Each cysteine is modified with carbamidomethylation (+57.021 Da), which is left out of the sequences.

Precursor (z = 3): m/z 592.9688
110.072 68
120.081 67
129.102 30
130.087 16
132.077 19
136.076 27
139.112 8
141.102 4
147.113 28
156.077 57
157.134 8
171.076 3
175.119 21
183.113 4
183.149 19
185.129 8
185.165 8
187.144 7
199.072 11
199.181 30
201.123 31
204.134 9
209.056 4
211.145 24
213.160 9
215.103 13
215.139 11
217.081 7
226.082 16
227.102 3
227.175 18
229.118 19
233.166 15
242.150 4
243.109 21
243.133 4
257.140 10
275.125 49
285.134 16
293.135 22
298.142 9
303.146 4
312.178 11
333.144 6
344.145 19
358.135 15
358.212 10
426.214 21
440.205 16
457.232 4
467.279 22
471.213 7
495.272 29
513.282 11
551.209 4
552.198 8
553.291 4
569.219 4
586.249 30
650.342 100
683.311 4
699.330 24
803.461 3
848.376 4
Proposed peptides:
- NQDLDIVDTIPLFHH - almost certain
Mods: none
Calculated monoisotopic mass: 1775.8842 Da
Mass error: +0.2 ppm
Explained intensity: 66%
Bond coverage: 9 of 14
Taxon: Spodoptera frugiperda
Specificity: one end was not made by the enzyme
Order not fixed by the main ion series: N1-Q2, L4-D5, V7-I10
Peaks accounted for:
ion	m/z
y1	156.08
y2	293.14
y3	440.21
y4	553.29
y5	650.34
b2	243.11
b3	358.14
b5	586.25
b6	699.33
y2-H2O	275.13
b2-NH3	226.08
b5-NH3	569.22
int IP-CO	183.15
int IV-CO	185.17
int TI-CO	187.14
int DT-H2O	199.07
int DL-CO	201.12
int IP	211.15
int IV	213.16
int VD	215.10
int TI	215.14
int DT	217.08
int DL	229.12
int FH-CO	257.14
int FH	285.13
int DLD	344.15
int PLF	358.21
int DLDI	457.23
int PLFH	495.27
immonium H	110.07
immonium F	120.08

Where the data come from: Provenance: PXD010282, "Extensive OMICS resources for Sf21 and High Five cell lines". Species listed for the study: Spodoptera frugiperda and Trichoplusia ni. Conditions of this sample: strain: Sf21; material: cells; extract: tryptic peptides, high pH reversed-phase prefractionated; method: MaxQuant Andromeda peak list, HCD FTMS. The digesting enzyme was trypsin. Fragment m/z values are singly charged equivalents where a charge could be assigned, and as recorded otherwise.